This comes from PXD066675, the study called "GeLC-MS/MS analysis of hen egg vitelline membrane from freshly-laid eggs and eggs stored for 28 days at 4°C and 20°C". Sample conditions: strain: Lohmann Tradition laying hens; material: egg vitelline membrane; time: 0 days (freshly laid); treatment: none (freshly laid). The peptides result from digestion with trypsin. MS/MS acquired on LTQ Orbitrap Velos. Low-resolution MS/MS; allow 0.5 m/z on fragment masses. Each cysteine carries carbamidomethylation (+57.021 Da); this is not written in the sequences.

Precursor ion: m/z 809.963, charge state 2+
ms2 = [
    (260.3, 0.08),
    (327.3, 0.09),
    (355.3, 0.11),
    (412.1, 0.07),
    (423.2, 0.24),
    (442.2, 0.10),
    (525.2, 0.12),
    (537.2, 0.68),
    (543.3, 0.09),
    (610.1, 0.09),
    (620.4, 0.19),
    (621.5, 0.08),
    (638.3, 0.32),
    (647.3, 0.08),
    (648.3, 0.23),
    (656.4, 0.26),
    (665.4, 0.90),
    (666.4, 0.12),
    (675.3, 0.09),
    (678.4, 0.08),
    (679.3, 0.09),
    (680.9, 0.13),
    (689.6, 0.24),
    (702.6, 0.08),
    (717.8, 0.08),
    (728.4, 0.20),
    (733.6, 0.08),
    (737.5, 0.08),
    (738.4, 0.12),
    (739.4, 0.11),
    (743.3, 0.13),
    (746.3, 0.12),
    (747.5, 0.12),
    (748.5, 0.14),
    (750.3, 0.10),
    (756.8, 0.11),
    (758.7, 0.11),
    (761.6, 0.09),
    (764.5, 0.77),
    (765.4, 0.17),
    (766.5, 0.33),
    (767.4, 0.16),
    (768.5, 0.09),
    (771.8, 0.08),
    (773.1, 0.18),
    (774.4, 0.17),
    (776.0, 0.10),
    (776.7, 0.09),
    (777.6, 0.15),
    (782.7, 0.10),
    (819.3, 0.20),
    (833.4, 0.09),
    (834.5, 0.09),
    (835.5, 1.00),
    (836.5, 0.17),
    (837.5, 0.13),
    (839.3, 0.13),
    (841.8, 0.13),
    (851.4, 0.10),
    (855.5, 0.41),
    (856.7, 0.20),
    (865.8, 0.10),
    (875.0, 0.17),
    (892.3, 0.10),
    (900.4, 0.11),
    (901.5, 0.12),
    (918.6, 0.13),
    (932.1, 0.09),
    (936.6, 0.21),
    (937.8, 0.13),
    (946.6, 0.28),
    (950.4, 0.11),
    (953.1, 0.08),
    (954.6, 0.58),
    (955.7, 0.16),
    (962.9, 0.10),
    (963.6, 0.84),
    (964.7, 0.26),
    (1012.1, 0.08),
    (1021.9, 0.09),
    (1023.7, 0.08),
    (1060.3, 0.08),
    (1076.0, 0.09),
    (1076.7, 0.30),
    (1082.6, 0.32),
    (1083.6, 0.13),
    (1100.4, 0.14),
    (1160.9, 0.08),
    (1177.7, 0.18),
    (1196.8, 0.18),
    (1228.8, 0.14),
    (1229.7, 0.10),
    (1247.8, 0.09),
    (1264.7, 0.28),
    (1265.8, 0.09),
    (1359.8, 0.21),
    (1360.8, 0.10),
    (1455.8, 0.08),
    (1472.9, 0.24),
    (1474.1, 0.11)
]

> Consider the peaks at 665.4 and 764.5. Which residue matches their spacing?
Observed difference: 99.1. Matching residue: valine (V). Residue mass: 99.1.

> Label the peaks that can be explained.
y2 +LK at 260.3, y3 +Y at 423.2, y4 +N at 537.2, y5 +Q at 665.4, y6 +V at 764.5, y7 +A at 835.5, y8 +Q at 963.6, y9 +L at 1076.7, y10 +T at 1177.7, y11 +S at 1264.7, y12++ +L at 689.6, b4 at 355.3, b5 +S at 442.2, b6 +T at 543.3, b7 +L at 656.4, b9 +QA at 855.5, b10 +V at 954.6, b11 +Q at 1082.6, b12 +N at 1196.8, b13 +Y at 1359.8, b14 +L at 1472.9, y5-H2O at 647.3, y5-NH3 at 648.3, y8-NH3 at 946.6, b8-H2O at 766.5, b10-H2O at 936.6, b14-NH3 at 1455.8, a4 at 327.3, y5 isotope at 666.4, y6 isotope at 765.4, y7 isotope at 836.5, b10 isotope at 955.7, y8 isotope at 964.7, b11 isotope at 1083.6, y11 isotope at 1265.8

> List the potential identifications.
1. GAILSTLQAVQNYLK, 99%

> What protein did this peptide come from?
Apolipoprotein B (APOB, A0A8V0XV56), residues 2077 to 2091.

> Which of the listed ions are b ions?
b4, b5, b6, b7, b9, b10, b11, b12, b13 and b14.